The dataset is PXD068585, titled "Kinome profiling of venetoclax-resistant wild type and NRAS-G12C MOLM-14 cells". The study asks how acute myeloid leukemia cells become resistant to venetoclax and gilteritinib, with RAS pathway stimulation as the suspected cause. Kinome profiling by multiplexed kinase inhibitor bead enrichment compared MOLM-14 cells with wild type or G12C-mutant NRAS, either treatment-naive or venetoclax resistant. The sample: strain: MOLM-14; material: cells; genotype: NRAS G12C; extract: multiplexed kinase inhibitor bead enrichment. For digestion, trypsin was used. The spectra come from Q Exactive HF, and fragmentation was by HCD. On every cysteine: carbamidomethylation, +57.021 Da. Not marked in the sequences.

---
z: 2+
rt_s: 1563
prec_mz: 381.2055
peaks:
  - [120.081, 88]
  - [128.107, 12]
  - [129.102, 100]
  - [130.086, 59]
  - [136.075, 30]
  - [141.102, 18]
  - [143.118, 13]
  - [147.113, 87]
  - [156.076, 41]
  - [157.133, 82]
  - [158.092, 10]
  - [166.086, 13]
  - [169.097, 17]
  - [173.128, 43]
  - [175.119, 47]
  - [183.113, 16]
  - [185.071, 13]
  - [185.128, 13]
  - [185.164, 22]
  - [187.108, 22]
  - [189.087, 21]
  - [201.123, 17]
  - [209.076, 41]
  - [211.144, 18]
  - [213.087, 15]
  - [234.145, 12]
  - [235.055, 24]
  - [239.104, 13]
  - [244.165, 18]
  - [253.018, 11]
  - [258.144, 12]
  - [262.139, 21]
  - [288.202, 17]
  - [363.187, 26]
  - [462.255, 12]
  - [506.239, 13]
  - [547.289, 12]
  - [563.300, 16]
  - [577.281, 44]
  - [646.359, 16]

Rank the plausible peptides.
1. ALDVTDK (confidence 98%)

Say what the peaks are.
y1-H2O+ (129.10), y1+ (147.11), a2+ (157.13), y1-NH3+ (130.09), y5+ (577.28), y3+ (363.19), y2+ (262.14), b2+ (185.13), y4+ (462.26)

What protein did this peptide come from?
Fanconi anemia group I protein (FANCI, Q9NVI1), residues 933 to 939.